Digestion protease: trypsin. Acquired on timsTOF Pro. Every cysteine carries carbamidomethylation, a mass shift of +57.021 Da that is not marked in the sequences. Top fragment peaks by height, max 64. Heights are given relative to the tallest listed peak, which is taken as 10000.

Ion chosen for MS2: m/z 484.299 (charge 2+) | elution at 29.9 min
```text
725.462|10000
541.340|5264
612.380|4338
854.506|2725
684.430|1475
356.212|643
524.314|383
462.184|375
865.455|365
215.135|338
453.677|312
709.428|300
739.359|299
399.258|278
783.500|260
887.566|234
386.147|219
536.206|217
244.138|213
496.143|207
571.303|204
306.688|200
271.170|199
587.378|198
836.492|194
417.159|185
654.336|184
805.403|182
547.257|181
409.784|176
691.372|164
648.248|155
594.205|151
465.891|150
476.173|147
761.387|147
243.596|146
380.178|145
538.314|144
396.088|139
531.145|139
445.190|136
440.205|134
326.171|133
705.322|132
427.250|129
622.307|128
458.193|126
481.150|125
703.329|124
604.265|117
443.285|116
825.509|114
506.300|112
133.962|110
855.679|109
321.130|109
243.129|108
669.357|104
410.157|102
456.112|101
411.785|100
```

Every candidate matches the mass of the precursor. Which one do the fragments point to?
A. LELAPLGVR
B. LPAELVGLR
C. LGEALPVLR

Answer: A, LELAPLGVR.

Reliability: 0.99
Fragment matches: y5 541.340 | y5++ 271.170 | y6 612.380 | y6++ 306.688 | y7 725.462 | y8 854.506 | b2 243.129 | b3 356.212 | b4 427.250 | b5 524.314 | y8-H2O 836.492 | b5-H2O 506.300 | a2 215.135 | a4 399.258